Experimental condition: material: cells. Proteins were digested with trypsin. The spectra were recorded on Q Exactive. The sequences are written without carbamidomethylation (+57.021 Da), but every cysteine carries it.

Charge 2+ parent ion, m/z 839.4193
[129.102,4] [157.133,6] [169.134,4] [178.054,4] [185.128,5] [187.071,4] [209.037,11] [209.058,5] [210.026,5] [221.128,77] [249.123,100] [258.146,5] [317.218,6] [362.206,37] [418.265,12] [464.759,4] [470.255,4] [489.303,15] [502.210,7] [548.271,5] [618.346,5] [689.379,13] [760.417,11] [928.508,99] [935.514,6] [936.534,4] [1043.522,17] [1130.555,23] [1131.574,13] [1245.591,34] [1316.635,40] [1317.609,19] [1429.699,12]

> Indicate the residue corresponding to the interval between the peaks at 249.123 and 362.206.
Gap 113.083: leucine or isoleucine (L/I), residue mass 113.084.

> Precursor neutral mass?
Applying (m/z − 1.00728) × 2 yields 1676.824 Da.

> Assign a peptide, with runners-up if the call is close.
  TFLADSDPAAAEATGLK (very strong)

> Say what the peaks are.
y3 at 317.22; y4 at 418.27; y5 at 489.30; y6 at 618.35; y7 at 689.38; y8 at 760.42; y10 at 928.51; y10^2 at 464.76; y11 at 1043.52; y12 at 1130.56; y13 at 1245.59; y14 at 1316.64; y15 at 1429.70; b2 at 249.12; b3 at 362.21; b5 at 548.27; y1-H2O at 129.10; a2 at 221.13; LA-CO internal at 157.13; LA internal at 185.13; AD internal at 187.07

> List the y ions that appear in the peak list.
y3, y4, y5, y6, y7, y8, y10, y11, y12, y13, y14 and y15.